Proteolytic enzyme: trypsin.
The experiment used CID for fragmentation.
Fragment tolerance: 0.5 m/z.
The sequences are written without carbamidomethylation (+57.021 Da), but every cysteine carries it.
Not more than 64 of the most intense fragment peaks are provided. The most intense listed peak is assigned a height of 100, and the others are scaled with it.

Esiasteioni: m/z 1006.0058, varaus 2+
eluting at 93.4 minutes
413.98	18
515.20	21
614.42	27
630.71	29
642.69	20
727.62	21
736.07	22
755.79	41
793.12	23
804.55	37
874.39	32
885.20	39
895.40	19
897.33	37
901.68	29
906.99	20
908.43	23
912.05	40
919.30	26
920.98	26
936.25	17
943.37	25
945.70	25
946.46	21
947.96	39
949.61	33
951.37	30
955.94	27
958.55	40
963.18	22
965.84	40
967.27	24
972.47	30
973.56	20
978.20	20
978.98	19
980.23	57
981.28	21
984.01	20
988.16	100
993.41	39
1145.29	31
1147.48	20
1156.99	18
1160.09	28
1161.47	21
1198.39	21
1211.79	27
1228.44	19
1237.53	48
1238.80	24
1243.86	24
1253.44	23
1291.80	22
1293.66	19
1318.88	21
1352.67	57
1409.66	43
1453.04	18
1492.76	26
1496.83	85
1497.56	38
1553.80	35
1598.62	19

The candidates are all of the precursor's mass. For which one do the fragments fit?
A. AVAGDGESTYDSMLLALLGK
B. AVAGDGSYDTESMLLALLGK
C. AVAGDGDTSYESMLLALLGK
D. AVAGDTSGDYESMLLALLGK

The peptide is AVAGDTSGDYESMLLALLGK (D). Matched b and y ions: 7 for A, 6 for B, 7 for C and 11 for D.

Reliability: 0.99
Explained peaks: b5 = 413.98, b6 = 515.20, y6 = 614.42, y7 = 727.62, b10-H2O = 919.30, y18(2+) = 920.98, y9 = 945.70, y11 = 1237.53, y12 = 1352.67, y13 = 1409.66, b15-H2O = 1492.76, y14 = 1496.83